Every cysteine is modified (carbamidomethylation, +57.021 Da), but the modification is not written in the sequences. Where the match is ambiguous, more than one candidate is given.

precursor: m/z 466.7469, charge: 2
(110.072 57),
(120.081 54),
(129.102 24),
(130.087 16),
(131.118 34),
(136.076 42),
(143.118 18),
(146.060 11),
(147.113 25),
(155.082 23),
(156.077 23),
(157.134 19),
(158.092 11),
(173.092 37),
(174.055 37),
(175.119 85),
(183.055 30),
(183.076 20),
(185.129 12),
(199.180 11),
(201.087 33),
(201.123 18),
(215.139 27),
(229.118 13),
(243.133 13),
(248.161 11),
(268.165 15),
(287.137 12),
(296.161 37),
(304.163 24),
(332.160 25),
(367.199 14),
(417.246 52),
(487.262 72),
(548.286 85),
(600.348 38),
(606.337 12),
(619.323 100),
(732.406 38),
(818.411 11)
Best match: EALAMLER
How sure: firm
Competing matches: -
Modifications: none | Chemical formula: C39H69N11O13S | Theoretical neutral mass: 931.4797 Da | Matched intensity: 50% | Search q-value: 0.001
Matched peaks: int. AL-CO (157.13), y1-NH3 (158.09), a2 (173.09), y1 (175.12), b2-H2O (183.08), int. AL (185.13), b2 (201.09), int. LE-CO (215.14), int. LE (243.13), y2-NH3 (287.14), b3-H2O (296.16), y2 (304.16), b4-H2O (367.20), y3 (417.25), y4 (548.29), y5 (619.32), y6 (732.41)

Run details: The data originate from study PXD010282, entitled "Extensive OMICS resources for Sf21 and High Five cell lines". Species in the dataset: Spodoptera frugiperda and Trichoplusia ni. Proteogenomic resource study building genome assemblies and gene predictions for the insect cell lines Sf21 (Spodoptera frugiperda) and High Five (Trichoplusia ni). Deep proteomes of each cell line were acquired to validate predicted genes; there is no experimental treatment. Recorded for this sample: strain: Sf21; material: cells; extract: tryptic peptides, high pH reversed-phase prefractionated; method: MaxQuant Andromeda peak list, HCD FTMS. Digestion enzyme: trypsin. Note that fragments of known charge are reported as if singly charged.